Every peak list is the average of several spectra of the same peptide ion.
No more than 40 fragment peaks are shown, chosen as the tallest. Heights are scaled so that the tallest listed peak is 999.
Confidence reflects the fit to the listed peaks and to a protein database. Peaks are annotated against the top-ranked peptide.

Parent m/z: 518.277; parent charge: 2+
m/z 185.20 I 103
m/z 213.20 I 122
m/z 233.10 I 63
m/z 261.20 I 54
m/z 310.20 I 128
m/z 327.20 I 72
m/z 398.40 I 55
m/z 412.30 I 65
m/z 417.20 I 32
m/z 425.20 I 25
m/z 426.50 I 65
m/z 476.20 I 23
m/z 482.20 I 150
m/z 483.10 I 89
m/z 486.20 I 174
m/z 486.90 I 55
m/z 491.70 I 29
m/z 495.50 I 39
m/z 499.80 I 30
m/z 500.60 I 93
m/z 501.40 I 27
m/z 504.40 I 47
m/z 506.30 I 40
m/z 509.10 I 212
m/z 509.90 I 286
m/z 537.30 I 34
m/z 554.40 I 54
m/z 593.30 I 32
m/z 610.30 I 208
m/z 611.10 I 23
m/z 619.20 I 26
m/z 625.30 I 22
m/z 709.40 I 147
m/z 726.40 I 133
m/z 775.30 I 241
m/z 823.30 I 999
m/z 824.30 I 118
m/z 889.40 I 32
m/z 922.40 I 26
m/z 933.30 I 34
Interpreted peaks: y3 = 425.20 | y4 = 482.20 | y5 = 610.30 | y6 = 709.40 | y7 = 823.30 | y7 2+ = 412.30 | y8 = 922.40 | b2 = 213.20 | b3 = 327.20 | b5 = 554.40 | b7 = 726.40 | b8 = 889.40 | b5-NH3 = 537.30 | a2 = 185.20 | y2 or b3-NH3 = 310.20 | precursor-H2O 2+ = 509.10 | y7 isotope = 824.30
Best candidate: LVNVQGDYK (99%)
PTMs: none | Intensity explained: 62% | Bonds covered: 8 of 8 | From protein: Mitochondrial import inner membrane translocase subunit tim21 (tim21, O94618) | Protein positions: 172-180 | Order taken from the database: none

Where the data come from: Origin (species): Schizosaccharomyces pombe. How were the ions fragmented? By CID. Low-resolution MS/MS; allow 0.5 m/z on fragment masses.